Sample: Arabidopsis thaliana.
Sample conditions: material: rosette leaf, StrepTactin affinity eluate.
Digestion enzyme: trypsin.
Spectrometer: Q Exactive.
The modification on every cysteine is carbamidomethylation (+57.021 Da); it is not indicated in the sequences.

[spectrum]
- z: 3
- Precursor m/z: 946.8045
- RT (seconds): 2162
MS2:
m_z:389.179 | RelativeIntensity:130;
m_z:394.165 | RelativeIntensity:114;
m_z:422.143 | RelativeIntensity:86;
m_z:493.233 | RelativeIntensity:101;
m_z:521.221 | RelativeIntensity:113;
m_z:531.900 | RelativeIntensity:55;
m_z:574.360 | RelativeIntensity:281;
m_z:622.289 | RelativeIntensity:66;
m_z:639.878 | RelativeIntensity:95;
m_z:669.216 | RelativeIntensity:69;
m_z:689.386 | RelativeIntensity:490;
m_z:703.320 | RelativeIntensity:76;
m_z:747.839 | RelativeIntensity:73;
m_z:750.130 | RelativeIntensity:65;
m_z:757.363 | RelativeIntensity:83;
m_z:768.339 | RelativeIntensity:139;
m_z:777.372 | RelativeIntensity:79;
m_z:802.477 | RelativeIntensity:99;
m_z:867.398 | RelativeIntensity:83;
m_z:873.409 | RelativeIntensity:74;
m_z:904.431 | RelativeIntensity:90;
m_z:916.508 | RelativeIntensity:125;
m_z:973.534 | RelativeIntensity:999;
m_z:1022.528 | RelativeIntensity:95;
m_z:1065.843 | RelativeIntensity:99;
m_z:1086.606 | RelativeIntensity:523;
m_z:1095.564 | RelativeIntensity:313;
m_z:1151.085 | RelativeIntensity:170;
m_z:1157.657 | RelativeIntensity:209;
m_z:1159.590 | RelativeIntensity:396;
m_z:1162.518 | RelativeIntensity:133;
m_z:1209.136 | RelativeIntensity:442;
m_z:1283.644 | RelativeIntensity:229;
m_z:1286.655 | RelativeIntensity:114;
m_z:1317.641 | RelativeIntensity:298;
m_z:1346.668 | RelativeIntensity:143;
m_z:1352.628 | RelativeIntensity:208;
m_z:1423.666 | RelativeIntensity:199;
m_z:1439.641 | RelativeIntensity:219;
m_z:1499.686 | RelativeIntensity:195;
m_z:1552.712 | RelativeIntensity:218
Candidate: GCGFVQFANRQSAEEAIGNLN[Deamidated]GTVIGK, 98%
Mods: deamidation on N21
Formula: C121H192N36O41S
Theoretical neutral mass: 2837.3766 Da
Precursor mass error: +5.3 ppm
Backbone bonds with an ion: 15 of 26
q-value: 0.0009
Measured neutral mass: 2837.392 Da
Order taken from the database: G1-F4, F7-A8, N9-S12, G22-G26
Ions assigned:
| m/z | ion |
|---|---|
| 574.360 | y6 |
| 689.386 | y7 |
| 802.477 | y8 |
| 916.508 | y9 |
| 973.534 | y10 |
| 1086.606 | y11 |
| 1157.657 | y12 |
| 1095.564 | y21++ |
| 1159.590 | y22++ |
| 1209.136 | y23++ |
| 422.143 | b4 |
| 521.221 | b5 |
| 867.398 | b8 |
| 1352.628 | b12 |
| 1423.666 | b13 |
| 1552.712 | b14 |
| 1346.668 | b26++ |
| 1151.085 | y22-NH3++ |
| 703.320 | b13-H2O++ |
| 768.339 | b14-NH3++ |